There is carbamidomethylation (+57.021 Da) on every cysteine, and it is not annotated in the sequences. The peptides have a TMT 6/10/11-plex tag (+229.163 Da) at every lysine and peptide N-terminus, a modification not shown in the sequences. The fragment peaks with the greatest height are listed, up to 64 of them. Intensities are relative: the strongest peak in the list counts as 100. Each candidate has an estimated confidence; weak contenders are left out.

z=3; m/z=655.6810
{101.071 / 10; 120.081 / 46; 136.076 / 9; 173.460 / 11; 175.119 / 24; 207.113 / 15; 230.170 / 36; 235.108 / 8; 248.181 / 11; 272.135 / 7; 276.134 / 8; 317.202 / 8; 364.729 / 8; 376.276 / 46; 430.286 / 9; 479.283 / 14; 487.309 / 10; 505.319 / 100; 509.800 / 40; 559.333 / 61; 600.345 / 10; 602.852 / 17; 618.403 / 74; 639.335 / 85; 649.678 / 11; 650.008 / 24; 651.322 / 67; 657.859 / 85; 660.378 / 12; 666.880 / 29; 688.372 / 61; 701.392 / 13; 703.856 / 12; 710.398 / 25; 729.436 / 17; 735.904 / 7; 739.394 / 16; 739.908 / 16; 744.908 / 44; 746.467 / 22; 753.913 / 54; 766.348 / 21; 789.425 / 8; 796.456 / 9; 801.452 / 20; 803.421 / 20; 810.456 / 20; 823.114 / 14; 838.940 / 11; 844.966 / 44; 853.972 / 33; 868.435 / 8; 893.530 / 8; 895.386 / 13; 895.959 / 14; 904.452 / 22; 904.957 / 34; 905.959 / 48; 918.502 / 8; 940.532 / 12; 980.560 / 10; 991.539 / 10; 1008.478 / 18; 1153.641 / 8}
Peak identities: 101.071 is imm(Q), 136.076 is imm(Y), 175.119 is y(1), 230.170 is whole tag, 272.135 is y(2)-NH3, 317.202 is b(1), 430.286 is b(2), 479.283 is b(6)^2, 559.333 is b(3), 600.345 is b(8)^2, 639.335 is y(10)^2, 649.678 is p-H2O^3, 650.008 is p-NH3^3, 651.322 is y(5), 657.859 is b(9)^2, 660.378 is a(4), 688.372 is b(4), 703.856 is y(11)^2, 739.394 is b(10)^2, 766.348 is y(6), 801.452 is b(5), 803.421 is b(11)^2, 838.940 is b(12)^2, 895.386 is y(7), 895.959 is b(13)^2, 940.532 is b(6)-NH3, 1008.478 is y(8)
Leading candidate: SLEELRLEDYQANR (confidence 0.99)
Monoisotopic mass: 1964.0166 Da
Precursor mass error: +2.3 ppm
Matched intensity: 43%
Cleavages seen: 13 of 13
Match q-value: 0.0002
Precursor neutral mass: 1964.021 Da

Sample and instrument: The sample was taken from Homo sapiens. Experimental condition: material: sperm from semen; clinical group: normal. Digestion: trypsin. Instrument: Orbitrap Fusion, HCD.